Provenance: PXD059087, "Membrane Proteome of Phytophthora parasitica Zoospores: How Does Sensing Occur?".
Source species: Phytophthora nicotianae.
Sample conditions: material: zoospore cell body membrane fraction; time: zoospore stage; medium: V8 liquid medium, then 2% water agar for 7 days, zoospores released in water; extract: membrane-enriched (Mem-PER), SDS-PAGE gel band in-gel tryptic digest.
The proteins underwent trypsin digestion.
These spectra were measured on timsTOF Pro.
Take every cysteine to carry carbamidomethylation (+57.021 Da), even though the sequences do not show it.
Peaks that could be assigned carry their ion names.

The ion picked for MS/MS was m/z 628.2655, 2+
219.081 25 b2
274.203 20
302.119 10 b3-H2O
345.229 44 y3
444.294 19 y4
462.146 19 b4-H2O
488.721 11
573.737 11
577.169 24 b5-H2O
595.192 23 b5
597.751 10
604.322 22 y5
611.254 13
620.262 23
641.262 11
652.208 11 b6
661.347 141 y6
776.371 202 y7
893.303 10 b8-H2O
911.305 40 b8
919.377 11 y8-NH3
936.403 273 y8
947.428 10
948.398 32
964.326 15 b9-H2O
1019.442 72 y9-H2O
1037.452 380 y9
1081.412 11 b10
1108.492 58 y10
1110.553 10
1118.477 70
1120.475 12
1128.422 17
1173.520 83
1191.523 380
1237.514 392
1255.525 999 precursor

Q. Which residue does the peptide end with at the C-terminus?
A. Arginine (R)

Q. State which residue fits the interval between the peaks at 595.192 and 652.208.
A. For a gap of 57.016, the match is glycine (G), with residue mass 57.021.

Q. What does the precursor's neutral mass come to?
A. 1254.516 Da, the result of (m/z minus 1.00728) times 2.

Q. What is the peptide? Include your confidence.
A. M(+15.99)ATCDGCVAVR
Conf.: almost certain, 99%